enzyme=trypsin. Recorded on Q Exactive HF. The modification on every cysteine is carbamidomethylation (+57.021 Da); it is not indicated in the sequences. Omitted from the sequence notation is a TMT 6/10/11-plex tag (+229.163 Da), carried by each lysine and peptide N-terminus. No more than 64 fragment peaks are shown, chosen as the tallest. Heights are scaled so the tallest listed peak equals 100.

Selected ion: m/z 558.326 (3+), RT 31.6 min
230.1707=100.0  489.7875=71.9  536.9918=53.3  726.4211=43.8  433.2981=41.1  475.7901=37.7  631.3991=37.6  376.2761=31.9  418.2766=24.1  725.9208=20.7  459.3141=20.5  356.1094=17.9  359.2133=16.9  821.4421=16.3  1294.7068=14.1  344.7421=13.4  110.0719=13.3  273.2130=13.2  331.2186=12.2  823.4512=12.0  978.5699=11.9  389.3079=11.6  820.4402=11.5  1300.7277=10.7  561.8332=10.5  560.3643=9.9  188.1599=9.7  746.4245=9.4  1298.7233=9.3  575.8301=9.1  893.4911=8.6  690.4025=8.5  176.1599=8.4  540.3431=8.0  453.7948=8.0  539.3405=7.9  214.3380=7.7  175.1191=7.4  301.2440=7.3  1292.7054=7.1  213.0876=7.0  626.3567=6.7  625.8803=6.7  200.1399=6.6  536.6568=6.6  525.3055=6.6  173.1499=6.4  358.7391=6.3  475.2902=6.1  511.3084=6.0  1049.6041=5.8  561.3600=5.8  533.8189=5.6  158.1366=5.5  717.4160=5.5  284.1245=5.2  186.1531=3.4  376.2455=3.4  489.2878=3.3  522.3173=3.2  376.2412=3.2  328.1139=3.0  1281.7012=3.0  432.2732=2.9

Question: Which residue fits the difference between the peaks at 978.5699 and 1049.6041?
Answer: The observed gap, 71.0342, agrees with the residue mass of alanine (A), 71.0371.

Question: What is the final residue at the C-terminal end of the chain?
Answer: The residue is lysine (K).

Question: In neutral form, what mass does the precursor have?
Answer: 1671.956 Da, found by subtracting 1.00728 from the m/z and multiplying the difference by 3.

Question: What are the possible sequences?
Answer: EKFDATM(ox)K (very high)

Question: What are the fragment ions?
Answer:
230.1707	whole tag
489.7875	b4++
536.9918	p-CH4SO+++
631.3991	y4-CH4SO+
376.2761	y1+
459.3141	y2-CH4SO+
359.2133	b1+
331.2186	a1+
978.5699	b4+
560.3643	y3-CH4SO+
746.4245	y5-CH4SO+
575.8301	b6++
893.4911	y6-CH4SO+
525.3055	b5++
358.7391	b2++
1049.6041	b5+
432.2732	b3++

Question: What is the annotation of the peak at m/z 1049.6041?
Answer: m/z 1049.6041 represents b5+, namely the first 5 residues (EKFDA), charge 1+.

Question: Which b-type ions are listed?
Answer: b1, b2, b3, b4, b5 and b6.

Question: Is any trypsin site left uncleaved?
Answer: missed=1; after K2.